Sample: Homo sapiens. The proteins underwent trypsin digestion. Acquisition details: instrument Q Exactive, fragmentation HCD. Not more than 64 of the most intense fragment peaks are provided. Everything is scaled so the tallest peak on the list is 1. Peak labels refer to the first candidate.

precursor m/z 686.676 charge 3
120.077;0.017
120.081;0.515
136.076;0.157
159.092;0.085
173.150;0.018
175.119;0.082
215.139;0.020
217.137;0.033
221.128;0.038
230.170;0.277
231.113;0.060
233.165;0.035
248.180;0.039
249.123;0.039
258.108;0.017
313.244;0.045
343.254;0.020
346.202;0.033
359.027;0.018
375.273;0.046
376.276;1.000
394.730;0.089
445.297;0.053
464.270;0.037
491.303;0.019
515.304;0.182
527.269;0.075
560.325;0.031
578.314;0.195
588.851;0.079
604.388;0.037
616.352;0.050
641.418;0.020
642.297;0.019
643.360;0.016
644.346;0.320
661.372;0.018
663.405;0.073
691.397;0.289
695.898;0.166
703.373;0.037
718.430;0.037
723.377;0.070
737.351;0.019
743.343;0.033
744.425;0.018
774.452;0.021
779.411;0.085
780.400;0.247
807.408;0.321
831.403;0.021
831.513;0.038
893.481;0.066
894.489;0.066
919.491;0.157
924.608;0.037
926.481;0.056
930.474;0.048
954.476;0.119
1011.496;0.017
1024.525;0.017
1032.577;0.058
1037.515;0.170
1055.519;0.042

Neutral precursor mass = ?
The value is 2057.006 Da, the product of (m/z − 1.00728) and 3.

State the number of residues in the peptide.
It contains 13 residues.

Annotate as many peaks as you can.
120.081 imm. F | 136.076 imm. Y | 215.139 internal IT | 221.128 internal FT-CO | 230.170 intact tag | 231.113 internal FT-H2O | 249.123 internal FT | 343.254 b1+ | 376.276 y1+ | 515.304 b3+ | 527.269 y2+ | 616.352 a4+ | 642.297 y3+ | 644.346 b4+ | 743.343 y4+ | 779.411 a5+ | 807.408 b5+ | 926.481 a6+ | 954.476 b6+ | 1037.515 b7-H2O+ | 1055.519 b7+

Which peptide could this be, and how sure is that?
(tmt)-IGDEYFTFITDC(triox)K(tmt) [90%]